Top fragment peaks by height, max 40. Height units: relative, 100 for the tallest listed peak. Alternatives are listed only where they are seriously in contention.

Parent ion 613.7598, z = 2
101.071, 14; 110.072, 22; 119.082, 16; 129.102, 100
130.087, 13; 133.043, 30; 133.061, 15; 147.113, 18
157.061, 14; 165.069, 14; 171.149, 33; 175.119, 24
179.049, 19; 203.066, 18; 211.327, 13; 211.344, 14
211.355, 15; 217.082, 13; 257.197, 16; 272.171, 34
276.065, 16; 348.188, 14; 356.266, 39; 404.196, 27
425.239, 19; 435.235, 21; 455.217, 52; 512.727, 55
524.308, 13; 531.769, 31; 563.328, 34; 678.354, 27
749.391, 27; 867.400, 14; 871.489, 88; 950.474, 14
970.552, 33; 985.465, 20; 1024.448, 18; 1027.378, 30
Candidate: SDN[+0.9840]C[+57.0215]ADKYPR
Estimated probability: 99%
Could also be: none found
Modified residues: deamidation on N3 and carbamidomethylation on C4
Precursor mass error: +1.4 ppm
Bonds covered: 8 of 9
Protein match: Uncharacterized protein LOC116306328 (LOC116306328, A0A6P8IYH9)
Residues: 25-34
Neutral mass: 1225.505 Da
Order not fixed by the main ion series: S1-D2
Peak annotations:
512.73	y8 2+
455.22	y7 2+
272.17	y2
563.33	y4
133.04	immonium C(cam)
749.39	y6
678.35	y5
175.12	y1
435.24	y3
203.07	b2
1024.45	y8

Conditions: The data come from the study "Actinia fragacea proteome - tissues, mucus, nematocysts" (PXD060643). Origin (species): Actinia fragacea. Conditions of this sample: extract: SDT buffer protein extract, trypsin digest. Proteins were proteolysed with trypsin. Fragmentation by HCD; spectra measured on Q Exactive HF.